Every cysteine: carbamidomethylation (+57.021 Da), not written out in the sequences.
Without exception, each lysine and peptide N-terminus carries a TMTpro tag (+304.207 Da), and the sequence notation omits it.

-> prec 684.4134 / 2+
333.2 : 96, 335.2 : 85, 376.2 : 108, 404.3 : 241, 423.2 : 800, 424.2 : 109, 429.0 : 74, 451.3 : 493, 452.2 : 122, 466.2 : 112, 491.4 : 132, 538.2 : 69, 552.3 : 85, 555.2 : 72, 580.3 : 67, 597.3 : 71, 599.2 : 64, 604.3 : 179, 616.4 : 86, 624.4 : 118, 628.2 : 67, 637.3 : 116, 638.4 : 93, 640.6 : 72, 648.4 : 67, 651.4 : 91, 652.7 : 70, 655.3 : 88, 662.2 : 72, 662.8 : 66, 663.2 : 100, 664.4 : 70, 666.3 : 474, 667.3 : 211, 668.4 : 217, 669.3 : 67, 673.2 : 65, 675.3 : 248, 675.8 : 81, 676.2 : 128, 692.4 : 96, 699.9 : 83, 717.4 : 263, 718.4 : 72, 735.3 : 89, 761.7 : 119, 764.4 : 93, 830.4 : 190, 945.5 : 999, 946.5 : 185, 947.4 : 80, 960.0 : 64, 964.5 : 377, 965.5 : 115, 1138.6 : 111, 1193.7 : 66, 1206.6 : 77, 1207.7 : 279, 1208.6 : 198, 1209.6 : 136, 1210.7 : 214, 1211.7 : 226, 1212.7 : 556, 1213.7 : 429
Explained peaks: 423.2 [y3 +FTR], 538.2 [y4 +D], 651.4 [y5 +L], 764.4 [y6 +L], 964.5 [y8 +SI], 404.3 [b1 +V], 491.4 [b2 +S], 604.3 [b3 +I], 717.4 [b4 +L], 830.4 [b5 +L], 945.5 [b6 +D], 1193.7 [b8 +FT], 376.2 [a1], 675.3 [prec-H2O++], 424.2 [y3 13C], 718.4 [b4 13C], 946.5 [b6 13C], 965.5 [y8 13C]
Rank 1: VSILLDFTR
Confidence: 99%
Other candidates: none found
Modifications: only the fixed ones
Monoisotopic mass: 1366.8145 Da
Share of listed intensity explained: 40%
Bonds covered: 7 of 8
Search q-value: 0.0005
Protein: CDP-diacylglycerol--glycerol-3-phosphate 3-phosphatidyltransferase, mitochondrial (PGS1, Q32NB8)
Protein positions: 159-167
Protein's organism: Homo sapiens
Stretches of unproven order: F7-T8

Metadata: The sample was sourced from Homo sapiens. Sample details: strain: Ramos; material: cells; extract: streptavidin enrichment of probe-labelled proteins (protein-directed ABPP); method: TMT multiplex, MS3, Orbitrap; multiplexed conditions: DMSO or competitors FWG-1A, FWG-1B, FWG-2A, FWG-2B (50 µM, 3 h) followed by alkyne probes FWG-3A, FWG-3B, FWG-4A, FWG-4B (10 µM, 1 h); fraction: 10. Cleavage enzyme: trypsin. Fragmentation was carried out by CID. The fragment scans are low resolution (about ±0.5 m/z).